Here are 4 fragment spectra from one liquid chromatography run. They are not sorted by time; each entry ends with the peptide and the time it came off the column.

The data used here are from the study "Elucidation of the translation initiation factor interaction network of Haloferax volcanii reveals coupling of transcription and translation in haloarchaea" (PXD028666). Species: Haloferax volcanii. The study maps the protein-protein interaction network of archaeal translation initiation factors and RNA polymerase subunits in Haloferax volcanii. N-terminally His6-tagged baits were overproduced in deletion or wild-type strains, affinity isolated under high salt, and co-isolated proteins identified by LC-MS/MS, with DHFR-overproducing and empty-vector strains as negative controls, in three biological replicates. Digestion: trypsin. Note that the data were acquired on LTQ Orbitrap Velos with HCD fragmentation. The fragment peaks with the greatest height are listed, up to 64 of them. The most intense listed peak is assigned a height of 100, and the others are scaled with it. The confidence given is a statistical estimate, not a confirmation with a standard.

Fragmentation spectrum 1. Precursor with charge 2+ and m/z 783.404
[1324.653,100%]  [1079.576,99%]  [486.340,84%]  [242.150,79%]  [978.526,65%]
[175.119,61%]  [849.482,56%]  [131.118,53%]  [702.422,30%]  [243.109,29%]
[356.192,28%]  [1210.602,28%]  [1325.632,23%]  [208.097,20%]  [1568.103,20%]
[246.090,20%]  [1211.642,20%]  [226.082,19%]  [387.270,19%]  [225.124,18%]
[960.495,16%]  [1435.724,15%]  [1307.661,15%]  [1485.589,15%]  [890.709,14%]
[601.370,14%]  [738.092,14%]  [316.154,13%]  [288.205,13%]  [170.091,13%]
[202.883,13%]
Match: IQNMTEFTDVVLR
P(correct): 0.99
Peak identities:
175.12: y1
225.12: b2-17
242.15: b2
243.11: internal QN
246.09: internal NM
288.21: y2
356.19: b3
387.27: y3
486.34: y4
601.37: y5
702.42: y6
849.48: y7
978.53: y8
1079.58: y9
1210.60: y10
1324.65: y11
RT (min): 101.6

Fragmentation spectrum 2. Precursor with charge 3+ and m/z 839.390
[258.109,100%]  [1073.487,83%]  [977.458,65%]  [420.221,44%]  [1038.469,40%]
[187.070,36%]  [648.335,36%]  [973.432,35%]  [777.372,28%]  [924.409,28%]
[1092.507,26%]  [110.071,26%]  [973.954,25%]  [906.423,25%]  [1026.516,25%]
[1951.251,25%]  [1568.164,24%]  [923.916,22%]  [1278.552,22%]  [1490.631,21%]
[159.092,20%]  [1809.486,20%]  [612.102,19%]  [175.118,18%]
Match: ADALAEVAREPDWDAEEVESGTR
P(correct): 0.99
Peak identities:
159.09: W immonium
175.12: y1
187.07: b2
258.11: b3
420.22: y4
648.34: y6
777.37: y7
906.42: y8
923.92: y16^2
973.43: y17^2
977.46: y9
1026.52: b10
1073.49: y19^2
1092.51: b20^2
1278.55: y11
1490.63: y13
RT (min): 84.3

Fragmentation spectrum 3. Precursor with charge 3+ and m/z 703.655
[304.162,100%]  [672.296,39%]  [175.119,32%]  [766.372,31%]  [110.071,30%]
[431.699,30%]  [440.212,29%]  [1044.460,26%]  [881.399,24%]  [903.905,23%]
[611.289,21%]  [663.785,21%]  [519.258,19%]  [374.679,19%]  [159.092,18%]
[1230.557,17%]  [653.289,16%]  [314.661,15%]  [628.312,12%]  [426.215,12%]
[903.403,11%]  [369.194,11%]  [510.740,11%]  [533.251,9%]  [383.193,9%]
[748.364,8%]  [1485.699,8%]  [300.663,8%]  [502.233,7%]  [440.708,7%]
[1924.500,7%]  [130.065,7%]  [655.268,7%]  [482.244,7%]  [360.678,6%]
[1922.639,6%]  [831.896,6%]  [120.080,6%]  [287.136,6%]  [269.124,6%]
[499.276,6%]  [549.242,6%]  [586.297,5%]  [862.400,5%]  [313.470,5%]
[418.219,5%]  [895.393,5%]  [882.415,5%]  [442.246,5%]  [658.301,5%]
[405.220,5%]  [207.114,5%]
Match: RRGEEHNWYDLSFDER
P(correct): 0.99
Peak identities:
110.07: H immonium
120.08: F immonium
159.09: W immonium
175.12: y1
287.14: y2-17
304.16: y2
314.66: b5^2
374.68: b6-17^2
383.19: b6^2
431.70: b7-17^2
440.21: b7^2
482.24: b4-17
499.28: b4
533.25: b8^2
611.29: b5-17
628.31: b5
653.29: y5
663.79: b10-17^2
672.30: b10^2
748.36: y6-18
766.37: y6
881.40: y7
903.40: b14^2
903.91: b14^2 isotope
1044.46: y8
RT (min): 56.5

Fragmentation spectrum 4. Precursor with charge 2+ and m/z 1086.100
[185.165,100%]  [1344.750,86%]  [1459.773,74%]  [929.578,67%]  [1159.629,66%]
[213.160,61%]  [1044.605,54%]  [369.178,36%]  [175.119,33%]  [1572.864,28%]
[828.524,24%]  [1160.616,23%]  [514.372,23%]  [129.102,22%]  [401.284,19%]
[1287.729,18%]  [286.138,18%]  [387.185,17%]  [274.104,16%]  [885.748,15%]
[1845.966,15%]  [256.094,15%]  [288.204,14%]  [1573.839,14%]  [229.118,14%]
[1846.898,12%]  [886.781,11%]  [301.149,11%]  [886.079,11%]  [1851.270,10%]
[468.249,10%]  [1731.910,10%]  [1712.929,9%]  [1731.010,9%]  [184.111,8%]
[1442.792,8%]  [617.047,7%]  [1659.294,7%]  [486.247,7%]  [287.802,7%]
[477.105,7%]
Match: LVIDGTLDGKDDTSNILILR
P(correct): 0.99
Peak identities:
175.12: y1
185.17: a2
213.16: b2
229.12: internal ID
256.09: internal DGT-18
274.10: internal DGT
286.14: internal IDG
288.20: y2
301.15: internal DGK
387.19: internal IDGT
401.28: y3
514.37: y4
828.52: y7
929.58: y8
1044.61: y9
1159.63: y10
1287.73: y11
1344.75: y12
1459.77: y13
1572.86: y14
1712.93: y16-18
1845.97: y17
RT (min): 107.7